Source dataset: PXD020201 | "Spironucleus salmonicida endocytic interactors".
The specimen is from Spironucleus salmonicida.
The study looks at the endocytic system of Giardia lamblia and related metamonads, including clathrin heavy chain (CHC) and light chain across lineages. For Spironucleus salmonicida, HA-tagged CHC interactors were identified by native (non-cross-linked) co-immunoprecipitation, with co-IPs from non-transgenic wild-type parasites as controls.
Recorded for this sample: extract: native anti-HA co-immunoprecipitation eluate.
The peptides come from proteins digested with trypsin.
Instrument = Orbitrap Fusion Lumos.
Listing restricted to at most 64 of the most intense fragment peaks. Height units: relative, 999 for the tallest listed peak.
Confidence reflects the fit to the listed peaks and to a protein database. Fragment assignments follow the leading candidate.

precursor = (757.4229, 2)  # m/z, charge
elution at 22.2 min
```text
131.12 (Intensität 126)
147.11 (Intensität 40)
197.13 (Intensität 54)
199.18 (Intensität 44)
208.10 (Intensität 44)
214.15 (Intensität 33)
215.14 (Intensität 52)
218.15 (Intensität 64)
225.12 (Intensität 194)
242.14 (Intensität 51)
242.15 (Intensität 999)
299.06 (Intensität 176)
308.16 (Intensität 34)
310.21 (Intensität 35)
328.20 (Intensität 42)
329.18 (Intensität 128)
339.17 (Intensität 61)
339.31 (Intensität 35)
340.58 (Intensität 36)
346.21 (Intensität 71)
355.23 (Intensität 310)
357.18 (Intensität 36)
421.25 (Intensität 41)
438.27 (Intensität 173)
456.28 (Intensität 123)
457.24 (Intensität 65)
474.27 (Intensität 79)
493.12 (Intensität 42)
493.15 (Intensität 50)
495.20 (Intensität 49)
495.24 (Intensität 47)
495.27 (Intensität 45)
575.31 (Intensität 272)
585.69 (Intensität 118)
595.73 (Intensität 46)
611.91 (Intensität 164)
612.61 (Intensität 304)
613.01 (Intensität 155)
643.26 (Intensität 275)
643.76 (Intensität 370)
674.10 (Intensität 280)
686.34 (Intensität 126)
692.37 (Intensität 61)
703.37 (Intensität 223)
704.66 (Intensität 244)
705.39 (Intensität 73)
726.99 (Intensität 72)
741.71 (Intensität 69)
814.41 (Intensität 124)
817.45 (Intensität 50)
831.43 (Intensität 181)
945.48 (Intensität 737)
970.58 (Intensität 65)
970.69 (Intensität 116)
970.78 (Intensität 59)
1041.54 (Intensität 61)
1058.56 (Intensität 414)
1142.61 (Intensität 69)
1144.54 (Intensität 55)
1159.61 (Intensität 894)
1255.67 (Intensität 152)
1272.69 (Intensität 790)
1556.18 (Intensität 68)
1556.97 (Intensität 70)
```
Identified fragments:
| m/z | ion |
|---|---|
| 242.15 | b2 |
| 1159.61 | y10 |
| 1272.69 | y11 |
| 945.48 | y8 |
| 1058.56 | y9 |
| 355.23 | b3 |
| 575.31 | y5 |
| 703.37 | y6 |
| 225.12 | b2-NH3 |
| 831.43 | y7 |
| 438.27 | b4-H2O |
| 1255.67 | y11-NH3 |
| 329.18 | y3-NH3 |
| 686.34 | y6-NH3 |
| 456.28 | b4 |
| 474.27 | y4 |
| 346.21 | y3 |
| 457.24 | y4-NH3 |
| 218.15 | y2 |
| 692.37 | y12-NH3++ |
| 1041.54 | y9-NH3 |
| 197.13 | internal LT-H2O |
| 215.14 | internal LT |
| 328.20 | y3-H2O |
| 147.11 | y1 |
| 214.15 | a2 |
Leading candidate: IQLTLNQQTQQAK [very strong]
Precursor mass error: +3.5 ppm
Cleavages seen: 11 of 12
From protein: Uncharacterized protein (SS50377_10771, V6LZ36)
Position in protein: 15-27
Taxon: Spironucleus salmonicida